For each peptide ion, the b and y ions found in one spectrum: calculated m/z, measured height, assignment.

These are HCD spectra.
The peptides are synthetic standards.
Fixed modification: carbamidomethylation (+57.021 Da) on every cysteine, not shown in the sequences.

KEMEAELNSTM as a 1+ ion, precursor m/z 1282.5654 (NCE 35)
(150.06 30) y1
(251.11 70) y2
(258.14 260) b2
(338.14 40) y3
(389.19 250) b3
(452.18 30) y4
(518.23 360) b4
(565.27 40) y5
(589.27 570) b5
(718.31 1000) b6
(831.39 890) b7
(945.43 360) b8
(1032.47 200) b9
(1133.51 90) b10

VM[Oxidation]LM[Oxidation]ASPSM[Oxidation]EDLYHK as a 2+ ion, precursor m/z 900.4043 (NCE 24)
(247.11 316) b2
(284.17 211) y2
(360.20 316) b3
(447.24 105) y3
(507.23 211) b4
(560.32 105) y4
(578.27 158) b5
(647.29 211) y11^2+
(665.30 211) b6
(720.81 105) y12^2+
(777.35 631) y13^2+
(827.35 105) b14^2+
(850.87 158) y14^2+
(1135.51 1000) y9
(1222.54 474) y10
(1293.58 421) y11
(1440.61 158) y12
(1553.70 158) y13

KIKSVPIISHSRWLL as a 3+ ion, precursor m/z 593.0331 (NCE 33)
(132.10 1000) y1
(242.19 450) b2
(245.19 100) y2
(327.22 550) b6^2+
(383.76 350) b7^2+
(406.23 450) y6^2+
(440.30 50) b8^2+
(449.75 350) y7^2+
(506.29 200) y8^2+
(556.38 300) b5
(587.37 350) y4
(611.36 850) y10^2+
(660.89 100) y11^2+
(674.40 650) y5
(704.41 150) y12^2+
(766.52 350) b7
(768.46 700) y13^2+
(811.46 450) y6
(825.00 100) y14^2+
(879.60 50) b8
(898.49 950) y7
(1011.57 400) y8
(1124.66 50) y9
(1221.71 350) y10